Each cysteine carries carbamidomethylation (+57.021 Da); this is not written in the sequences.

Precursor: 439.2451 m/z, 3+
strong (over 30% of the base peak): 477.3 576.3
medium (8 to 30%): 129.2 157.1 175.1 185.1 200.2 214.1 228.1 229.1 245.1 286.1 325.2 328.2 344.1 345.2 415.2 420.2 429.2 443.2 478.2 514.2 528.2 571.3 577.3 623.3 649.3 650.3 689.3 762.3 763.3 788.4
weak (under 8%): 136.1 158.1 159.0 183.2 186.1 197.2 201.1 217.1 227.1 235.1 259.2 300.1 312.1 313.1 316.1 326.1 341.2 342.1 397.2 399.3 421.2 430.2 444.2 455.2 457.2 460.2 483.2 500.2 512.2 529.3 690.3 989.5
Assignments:
y1 +R	175.1
y4 +GST	420.2
y6 +VG	576.3
y7 +L	689.3
y8 +V	788.4
y12²⁺	623.3
b2 +AI	185.1
b3 +D	300.1
b4 +E	429.2
b5 +V	528.2
b12²⁺	571.3
y2-NH3	259.2
y5-NH3	460.2
a2 or y1-H2O	157.1
y5 or b10²⁺	477.3
b5 13C	529.3
y6 13C	577.3
y7 13C	690.3
Leading candidate: AIDEVVLVGGSTR 99%
Mods: none; Monoisotopic mass: 1314.7143 Da; Precursor mass error: -0.7 ppm; Intensity explained: 44%; Bond coverage: 9 of 12; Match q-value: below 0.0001; Source protein: Chaperone protein DnaK (dnaK, Q116E2); Position in protein: 327-339; Species: Trichodesmium erythraeum; Residues whose order the peaks leave open: V8-G9, G10-T12

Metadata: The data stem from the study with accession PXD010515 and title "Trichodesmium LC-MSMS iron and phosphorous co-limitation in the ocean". organism=Trichodesmium erythraeum IMS101. Experimental condition: strain: IMS101. The enzyme used for digestion was trypsin. The instrument was Orbitrap Fusion. Fragment m/z values are accurate only to about 0.5.